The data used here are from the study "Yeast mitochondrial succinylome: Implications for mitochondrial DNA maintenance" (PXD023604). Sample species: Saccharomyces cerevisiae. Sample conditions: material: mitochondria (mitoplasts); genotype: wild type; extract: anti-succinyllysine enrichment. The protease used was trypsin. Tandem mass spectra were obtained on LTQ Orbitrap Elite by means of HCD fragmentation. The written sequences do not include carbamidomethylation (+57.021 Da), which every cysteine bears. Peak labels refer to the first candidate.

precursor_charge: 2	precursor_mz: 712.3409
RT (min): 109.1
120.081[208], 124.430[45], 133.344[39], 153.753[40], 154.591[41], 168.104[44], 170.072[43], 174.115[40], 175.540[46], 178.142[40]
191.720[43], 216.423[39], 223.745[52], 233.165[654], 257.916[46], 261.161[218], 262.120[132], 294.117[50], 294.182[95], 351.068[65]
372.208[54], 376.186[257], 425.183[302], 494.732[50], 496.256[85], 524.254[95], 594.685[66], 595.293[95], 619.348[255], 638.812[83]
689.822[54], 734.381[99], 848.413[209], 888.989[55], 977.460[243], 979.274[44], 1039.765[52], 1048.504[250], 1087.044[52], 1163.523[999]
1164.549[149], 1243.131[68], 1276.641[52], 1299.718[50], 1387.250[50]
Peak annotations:
1163.523,y10
233.165,a2
376.186,b3
619.348,y5
1048.504,y9
977.460,y8
261.161,b2
848.413,y7
120.081,immonium F
734.381,y6
294.182,y2
638.812,y11^2
Shortlist: {"FLDAENDPEVFK": 0.99}
Precursor error: +0.4 ppm
Explained intensity: 62%
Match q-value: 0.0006